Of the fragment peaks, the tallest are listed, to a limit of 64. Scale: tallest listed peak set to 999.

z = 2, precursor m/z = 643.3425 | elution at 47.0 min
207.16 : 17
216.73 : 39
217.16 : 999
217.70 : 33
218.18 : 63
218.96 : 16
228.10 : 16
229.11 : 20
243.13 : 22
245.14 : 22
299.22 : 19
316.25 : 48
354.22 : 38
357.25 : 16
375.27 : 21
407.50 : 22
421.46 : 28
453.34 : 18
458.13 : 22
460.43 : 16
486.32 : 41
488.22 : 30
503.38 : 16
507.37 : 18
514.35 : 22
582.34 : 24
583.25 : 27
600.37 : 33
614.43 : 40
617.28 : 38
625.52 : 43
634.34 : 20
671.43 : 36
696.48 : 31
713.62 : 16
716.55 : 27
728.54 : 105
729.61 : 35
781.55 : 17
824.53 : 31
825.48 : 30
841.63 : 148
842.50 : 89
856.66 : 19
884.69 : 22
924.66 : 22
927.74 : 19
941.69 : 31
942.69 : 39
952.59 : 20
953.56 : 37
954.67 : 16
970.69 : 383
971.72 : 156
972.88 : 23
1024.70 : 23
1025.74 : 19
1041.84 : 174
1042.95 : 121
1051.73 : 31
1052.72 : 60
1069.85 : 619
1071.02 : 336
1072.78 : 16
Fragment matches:
217.16  y2 +PT
316.25  y3 +V
354.22  b4
614.43  b6 +PY
728.54  b7 +N
841.63  b8 +L
970.69  b9 +E
1069.85  b10 +V
824.53  b8-NH3
953.56  b9-NH3
1051.73  b10-H2O
1052.72  b10-NH3
729.61  b7 iso1
842.50  b8 iso1
954.67  b9-NH3 iso1
971.72  b9 iso1
1071.02  b10 iso1
Candidates: {"KGPAPYNLEVPT": "very strong"}
Calculated mass: 1284.6714 Da; Matched intensity: 69%; Bonds covered: 6 of 11; Precursor neutral mass: 1284.670 Da; Cleavage: one end was not made by the enzyme; Order taken from the database: K1-A4, P5-Y6, P11-T12

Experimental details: Source species: Arabidopsis thaliana. Conditions of this sample: genotype: DCS4 overexpression (Flag tag); treatment: immunoprecipitation bait DCS4 (Flag tag). Proteins were subjected to digestion with trypsin. Acquisition: HCD on Orbitrap Fusion. Fragment masses are of low resolution, good to about 0.5 m/z.